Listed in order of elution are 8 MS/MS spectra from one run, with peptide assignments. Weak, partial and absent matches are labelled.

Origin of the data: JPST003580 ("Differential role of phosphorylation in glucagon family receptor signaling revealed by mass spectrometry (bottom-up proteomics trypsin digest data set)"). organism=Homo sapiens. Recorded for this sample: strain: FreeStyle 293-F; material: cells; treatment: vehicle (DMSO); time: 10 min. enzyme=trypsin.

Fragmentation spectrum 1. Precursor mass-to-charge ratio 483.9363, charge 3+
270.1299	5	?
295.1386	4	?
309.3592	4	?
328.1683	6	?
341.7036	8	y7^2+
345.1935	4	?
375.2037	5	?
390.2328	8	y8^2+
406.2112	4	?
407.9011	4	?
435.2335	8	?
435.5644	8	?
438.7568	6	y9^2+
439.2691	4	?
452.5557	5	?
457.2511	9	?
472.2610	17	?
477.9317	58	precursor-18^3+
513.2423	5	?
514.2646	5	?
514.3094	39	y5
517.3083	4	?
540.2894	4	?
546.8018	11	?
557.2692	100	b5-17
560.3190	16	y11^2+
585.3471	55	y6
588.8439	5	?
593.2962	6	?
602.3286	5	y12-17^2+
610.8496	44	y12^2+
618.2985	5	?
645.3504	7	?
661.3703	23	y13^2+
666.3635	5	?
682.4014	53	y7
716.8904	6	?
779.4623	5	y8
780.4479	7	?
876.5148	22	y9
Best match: QTTSRPPPAGGRPK, probability 0.99
Calculated monoisotopic mass: 1448.7848 Da
Backbone bonds with an ion: 8 of 13
Protein match: Unconventional myosin-Ie (MYO1E, Q12965)

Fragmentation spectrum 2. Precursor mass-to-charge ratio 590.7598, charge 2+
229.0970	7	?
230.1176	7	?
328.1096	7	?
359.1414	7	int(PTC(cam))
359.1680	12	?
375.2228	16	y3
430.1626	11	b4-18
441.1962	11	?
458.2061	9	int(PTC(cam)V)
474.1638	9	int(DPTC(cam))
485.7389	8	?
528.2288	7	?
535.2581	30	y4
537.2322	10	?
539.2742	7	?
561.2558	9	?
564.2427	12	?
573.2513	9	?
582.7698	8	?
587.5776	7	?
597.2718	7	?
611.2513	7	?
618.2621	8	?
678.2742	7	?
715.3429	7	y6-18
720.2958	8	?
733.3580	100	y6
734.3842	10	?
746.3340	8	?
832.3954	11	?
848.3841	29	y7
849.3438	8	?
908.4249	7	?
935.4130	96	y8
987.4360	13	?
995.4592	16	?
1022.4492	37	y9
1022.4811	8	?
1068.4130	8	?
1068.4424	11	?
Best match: (cam)-TSSDPTC(cam)VEK, probability 0.85
Calculated monoisotopic mass: 1179.5078 Da
Backbone bonds with an ion: 6 of 9
Protein match: Exportin-1 (XPO1, O14980)

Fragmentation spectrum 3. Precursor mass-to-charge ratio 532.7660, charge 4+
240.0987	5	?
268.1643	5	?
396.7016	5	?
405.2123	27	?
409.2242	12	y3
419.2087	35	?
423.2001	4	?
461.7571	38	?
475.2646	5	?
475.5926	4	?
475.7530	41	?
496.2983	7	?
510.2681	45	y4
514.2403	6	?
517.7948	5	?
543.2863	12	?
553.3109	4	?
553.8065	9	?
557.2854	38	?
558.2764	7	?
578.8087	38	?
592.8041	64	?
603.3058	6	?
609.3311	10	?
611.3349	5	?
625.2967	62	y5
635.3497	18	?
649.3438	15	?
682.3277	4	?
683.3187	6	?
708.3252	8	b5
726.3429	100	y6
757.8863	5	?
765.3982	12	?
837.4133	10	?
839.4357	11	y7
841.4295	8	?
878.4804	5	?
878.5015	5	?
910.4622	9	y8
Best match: (cam)-RHEMPPHIYAITDTAYR, probability 0.15; RHEMPPH(cam)IYAITDTAYR, probability 0.05; RH(cam)EMPPHIYAITDTAYR, probability 0.05

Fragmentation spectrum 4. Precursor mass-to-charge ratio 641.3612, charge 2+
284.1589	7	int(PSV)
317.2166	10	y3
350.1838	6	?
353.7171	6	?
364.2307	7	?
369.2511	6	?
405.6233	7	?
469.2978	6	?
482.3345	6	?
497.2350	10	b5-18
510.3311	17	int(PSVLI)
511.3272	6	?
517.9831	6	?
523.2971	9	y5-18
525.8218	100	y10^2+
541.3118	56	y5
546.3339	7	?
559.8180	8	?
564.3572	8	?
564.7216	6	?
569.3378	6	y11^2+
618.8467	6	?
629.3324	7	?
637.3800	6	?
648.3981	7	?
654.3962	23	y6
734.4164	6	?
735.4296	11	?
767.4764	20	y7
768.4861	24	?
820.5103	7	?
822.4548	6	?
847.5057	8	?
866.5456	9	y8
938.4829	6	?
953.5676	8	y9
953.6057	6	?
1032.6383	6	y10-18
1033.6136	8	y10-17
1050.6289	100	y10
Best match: (cam)-SSPSVLIHSLGK, probability 0.85
Calculated monoisotopic mass: 1280.7089 Da
Backbone bonds with an ion: 8 of 11
Protein match: Ankycorbin (RAI14, Q9P0K7)

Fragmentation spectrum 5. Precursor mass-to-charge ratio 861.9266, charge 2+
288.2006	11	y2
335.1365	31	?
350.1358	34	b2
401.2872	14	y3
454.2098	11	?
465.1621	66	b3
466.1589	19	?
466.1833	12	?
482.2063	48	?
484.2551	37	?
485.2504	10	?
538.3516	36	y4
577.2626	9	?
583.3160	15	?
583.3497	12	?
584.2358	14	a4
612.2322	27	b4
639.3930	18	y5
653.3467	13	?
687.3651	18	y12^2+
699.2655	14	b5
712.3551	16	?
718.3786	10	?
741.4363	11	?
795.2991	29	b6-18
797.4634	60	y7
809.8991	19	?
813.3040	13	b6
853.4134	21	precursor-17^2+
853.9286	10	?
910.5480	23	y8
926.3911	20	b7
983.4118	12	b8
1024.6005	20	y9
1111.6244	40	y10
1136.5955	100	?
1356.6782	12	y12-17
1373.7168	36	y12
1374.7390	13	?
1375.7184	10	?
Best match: (cam)-YEDFSNLGTTHLLR, probability 0.70

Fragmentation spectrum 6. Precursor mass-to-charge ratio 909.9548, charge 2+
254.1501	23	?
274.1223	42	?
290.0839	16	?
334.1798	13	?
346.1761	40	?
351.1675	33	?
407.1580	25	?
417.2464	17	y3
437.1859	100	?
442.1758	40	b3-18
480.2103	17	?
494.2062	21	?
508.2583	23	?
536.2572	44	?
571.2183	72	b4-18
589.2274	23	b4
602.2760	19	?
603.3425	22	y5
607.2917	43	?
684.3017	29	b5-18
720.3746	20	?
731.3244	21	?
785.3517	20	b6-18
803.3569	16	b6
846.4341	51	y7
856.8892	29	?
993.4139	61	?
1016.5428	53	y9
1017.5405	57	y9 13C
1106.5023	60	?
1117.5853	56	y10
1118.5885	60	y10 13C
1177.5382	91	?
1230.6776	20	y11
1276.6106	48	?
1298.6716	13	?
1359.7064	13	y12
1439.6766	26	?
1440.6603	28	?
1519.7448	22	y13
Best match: E(cam)IC(cam)ELTGIDQSVLER, probability 0.35; (cam)-EIC(cam)ELTGIDQSVLER, probability 0.20

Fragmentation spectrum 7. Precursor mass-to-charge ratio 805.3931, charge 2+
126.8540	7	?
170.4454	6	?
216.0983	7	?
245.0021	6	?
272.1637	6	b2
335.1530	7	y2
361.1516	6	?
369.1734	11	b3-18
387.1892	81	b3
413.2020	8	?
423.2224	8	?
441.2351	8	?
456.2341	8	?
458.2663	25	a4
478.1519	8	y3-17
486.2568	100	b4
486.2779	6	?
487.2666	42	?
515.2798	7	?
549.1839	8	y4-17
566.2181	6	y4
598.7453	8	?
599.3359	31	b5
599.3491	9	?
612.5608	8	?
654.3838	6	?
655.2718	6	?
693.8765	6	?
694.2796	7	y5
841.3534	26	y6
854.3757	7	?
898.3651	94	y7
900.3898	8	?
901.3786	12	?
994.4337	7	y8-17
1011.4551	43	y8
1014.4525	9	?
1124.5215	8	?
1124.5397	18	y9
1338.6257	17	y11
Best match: (cam)-ITDVIIGFQAC(cam)C(cam)R, probability 0.75

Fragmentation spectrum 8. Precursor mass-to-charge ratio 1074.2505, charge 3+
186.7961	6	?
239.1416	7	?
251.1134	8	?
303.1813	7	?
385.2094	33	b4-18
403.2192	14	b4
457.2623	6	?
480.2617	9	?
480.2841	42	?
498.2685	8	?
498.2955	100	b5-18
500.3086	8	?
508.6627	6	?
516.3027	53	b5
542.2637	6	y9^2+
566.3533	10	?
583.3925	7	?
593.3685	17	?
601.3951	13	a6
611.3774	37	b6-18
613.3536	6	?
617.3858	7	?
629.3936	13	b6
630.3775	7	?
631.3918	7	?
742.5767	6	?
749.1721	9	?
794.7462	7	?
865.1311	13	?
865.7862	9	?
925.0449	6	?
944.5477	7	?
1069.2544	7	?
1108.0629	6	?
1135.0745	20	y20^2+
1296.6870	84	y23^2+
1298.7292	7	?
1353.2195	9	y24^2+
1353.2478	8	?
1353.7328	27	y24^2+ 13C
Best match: STLTLIPLLGVHEVVFAFVTDEH(cam)AQGTLR, probability 0.20; STLTLIPLLGVH(cam)EVVFAFVTDEHAQGTLR, probability 0.05